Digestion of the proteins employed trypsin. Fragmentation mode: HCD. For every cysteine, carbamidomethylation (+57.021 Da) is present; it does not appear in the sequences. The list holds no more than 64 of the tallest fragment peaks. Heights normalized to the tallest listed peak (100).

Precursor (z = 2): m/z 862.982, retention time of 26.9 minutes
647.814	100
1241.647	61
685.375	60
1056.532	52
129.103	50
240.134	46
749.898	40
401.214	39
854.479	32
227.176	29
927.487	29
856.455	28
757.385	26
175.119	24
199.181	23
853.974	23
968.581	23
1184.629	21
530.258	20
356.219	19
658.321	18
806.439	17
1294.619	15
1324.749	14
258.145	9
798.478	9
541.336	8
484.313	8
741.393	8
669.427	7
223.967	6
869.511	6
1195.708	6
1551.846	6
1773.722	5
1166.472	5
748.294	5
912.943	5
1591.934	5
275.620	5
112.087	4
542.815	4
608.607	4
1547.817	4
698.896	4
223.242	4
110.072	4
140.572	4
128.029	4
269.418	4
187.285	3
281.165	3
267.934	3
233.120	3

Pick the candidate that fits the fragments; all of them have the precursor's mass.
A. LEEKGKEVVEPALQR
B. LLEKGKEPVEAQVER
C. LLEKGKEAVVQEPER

Final answer: C, LLEKGKEAVVQEPER.

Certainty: 0.99
Annotated peaks: 112.087 R-NH3 immonium | 175.119 y1 | 199.181 a2 | 227.176 b2 | 240.134 EK-H2O internal | 258.145 EK internal | 356.219 b3 | 401.214 y3 | 484.313 b4 | 530.258 y4 | 541.336 b5 | 658.321 y5 | 669.427 b6 | 685.375 y12²⁺ | 749.898 y13²⁺ | 757.385 y6 | 798.478 b7 | 806.439 y14²⁺ | 853.974 p-H2O²⁺ | 854.479 p-H2O²⁺ iso1 | 856.455 y7 | 869.511 b8 | 927.487 y8 | 968.581 b9 | 1056.532 y9 | 1184.629 y10 | 1195.708 b11 | 1241.647 y11 | 1324.749 b12